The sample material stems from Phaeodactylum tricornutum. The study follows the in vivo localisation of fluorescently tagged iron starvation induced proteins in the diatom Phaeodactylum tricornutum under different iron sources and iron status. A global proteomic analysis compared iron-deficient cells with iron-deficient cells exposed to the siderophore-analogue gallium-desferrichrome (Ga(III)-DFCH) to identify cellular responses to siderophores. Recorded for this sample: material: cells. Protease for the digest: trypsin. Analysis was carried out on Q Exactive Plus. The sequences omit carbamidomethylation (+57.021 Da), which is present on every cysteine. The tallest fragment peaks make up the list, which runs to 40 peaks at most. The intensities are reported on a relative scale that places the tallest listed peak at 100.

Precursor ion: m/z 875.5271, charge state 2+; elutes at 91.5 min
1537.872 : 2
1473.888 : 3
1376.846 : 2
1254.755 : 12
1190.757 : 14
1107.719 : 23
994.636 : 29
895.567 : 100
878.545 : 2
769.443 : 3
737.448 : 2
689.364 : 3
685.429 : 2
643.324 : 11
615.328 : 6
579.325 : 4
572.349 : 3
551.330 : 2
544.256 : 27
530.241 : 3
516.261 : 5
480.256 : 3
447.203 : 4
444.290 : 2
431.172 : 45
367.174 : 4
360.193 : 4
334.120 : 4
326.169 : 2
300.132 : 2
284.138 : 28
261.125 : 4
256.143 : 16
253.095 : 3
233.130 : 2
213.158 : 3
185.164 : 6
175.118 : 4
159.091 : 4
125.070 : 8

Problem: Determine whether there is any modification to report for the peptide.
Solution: Modified: yes (oxidation on M5).

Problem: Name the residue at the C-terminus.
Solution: Arginine, symbol R.

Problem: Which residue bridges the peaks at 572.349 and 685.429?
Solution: The peaks are 113.080 apart, matching leucine or isoleucine (L/I) with residue mass 113.084.

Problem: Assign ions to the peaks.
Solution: y1 +R at 175.12, y4 +GVL at 444.29, y5 +Q at 572.35, y6 +I at 685.43, y8 +PL at 895.57, y9 +V at 994.64, y10 +I at 1107.72, y11 +M[+15.9949] at 1254.76, y13 +PW at 1537.87, y13^2 at 769.44, b2 +IV at 213.16, b5 +PWM[+15.9949] at 643.32, y8-NH3 at 878.55, y11-CH4SO at 1190.76, y13-CH4SO at 1473.89, y13-CH4SO^2 at 737.45, b5-CH4SO at 579.33, a2 at 185.16, a5 at 615.33, internal M[+15.9949]I-CO at 233.13, internal PW-CO at 256.14, internal M[+15.9949]I at 261.13, internal PW at 284.14, internal WM[+15.9949] at 334.12, internal M[+15.9949]IV at 360.19, internal PWM[+15.9949] at 431.17, internal WM[+15.9949]I at 447.20, internal VPWM[+15.9949] at 530.24, internal PWM[+15.9949]I at 544.26, W immonium at 159.09

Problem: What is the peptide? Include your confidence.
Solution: IVPWM[+15.9949]IVPLIQGVLR
Probability: 0.99
Close rivals: none in contention

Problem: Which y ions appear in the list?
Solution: y1, y4, y5, y6, y8, y9, y10, y11 and y13.

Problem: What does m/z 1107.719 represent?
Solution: The peak at m/z 1107.719 comes from y10, that is, the last 10 residues (IVPLIQGVLR), charge 1+.

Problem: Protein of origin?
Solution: Iron starvation induced protein (ISIP2A, B7FYL2), residues 376 to 390.